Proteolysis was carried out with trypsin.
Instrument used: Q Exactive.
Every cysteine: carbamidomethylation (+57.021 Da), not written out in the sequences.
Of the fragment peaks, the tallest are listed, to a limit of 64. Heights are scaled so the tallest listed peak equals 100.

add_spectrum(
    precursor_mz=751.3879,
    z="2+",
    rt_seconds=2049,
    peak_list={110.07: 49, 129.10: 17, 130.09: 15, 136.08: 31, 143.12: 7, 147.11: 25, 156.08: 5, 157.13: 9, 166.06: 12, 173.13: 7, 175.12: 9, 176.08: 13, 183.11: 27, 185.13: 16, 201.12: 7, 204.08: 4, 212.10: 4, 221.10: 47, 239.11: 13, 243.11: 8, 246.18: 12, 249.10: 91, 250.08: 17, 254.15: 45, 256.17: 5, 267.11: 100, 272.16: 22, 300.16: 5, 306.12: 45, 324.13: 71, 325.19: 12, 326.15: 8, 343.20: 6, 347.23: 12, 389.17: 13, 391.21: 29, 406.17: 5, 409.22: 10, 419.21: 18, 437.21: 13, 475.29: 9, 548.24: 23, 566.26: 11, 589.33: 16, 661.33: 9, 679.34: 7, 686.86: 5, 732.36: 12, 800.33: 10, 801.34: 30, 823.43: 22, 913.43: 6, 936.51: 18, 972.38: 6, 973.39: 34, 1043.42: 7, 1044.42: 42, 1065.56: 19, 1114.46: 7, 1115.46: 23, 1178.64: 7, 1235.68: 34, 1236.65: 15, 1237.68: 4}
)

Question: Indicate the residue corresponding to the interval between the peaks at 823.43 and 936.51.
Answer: The gap comes to 113.08. The residue that fits is leucine or isoleucine (L/I), residue mass 113.08.

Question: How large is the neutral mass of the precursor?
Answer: 1500.761 Da, calculated as (m/z − 1.00728) × 2.

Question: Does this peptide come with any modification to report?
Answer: No.

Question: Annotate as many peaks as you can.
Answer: 147.11 is y(1), 246.18 is y(2), 347.23 is y(3), 475.29 is y(4), 589.33 is y(5), 823.43 is y(7), 936.51 is y(8), 1065.56 is y(9), 1178.64 is y(10), 1235.68 is y(11), 686.86 is y(12) 2+, 267.11 is b(2), 324.13 is b(3), 437.21 is b(4), 566.26 is b(5), 679.34 is b(6), 129.10 is y(1)-H2O, 130.09 is y(1)-NH3, 249.10 is b(2)-H2O, 306.12 is b(3)-H2O, 419.21 is b(4)-H2O, 548.24 is b(5)-H2O, 661.33 is b(6)-H2O, 732.36 is b(7)-H2O, 239.11 is a(2), 409.22 is a(4), 157.13 is int LA-CO, 173.13 is int TV-CO, 183.11 is int TV-H2O, 185.13 is int LA, 201.12 is int TV, 243.11 is int NQ, 300.16 is int GIE, 406.17 is int YNQ, 110.07 is immonium H, 136.08 is immonium Y

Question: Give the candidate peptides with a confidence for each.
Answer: EHGIELAYNQTVK (99%)

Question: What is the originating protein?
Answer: NADH oxidase (TPE_0842, S5ZYX1, Treponema pedis), residues 215 to 227.

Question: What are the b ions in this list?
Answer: b2, b3, b4, b5 and b6.

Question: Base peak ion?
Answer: The signal at m/z 267.11 corresponds to b(2), namely the first 2 residues (EH), charge 1+.

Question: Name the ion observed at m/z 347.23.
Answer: The annotation at m/z 347.23 is y(3), which stands for the last 3 residues (TVK), charge 1+.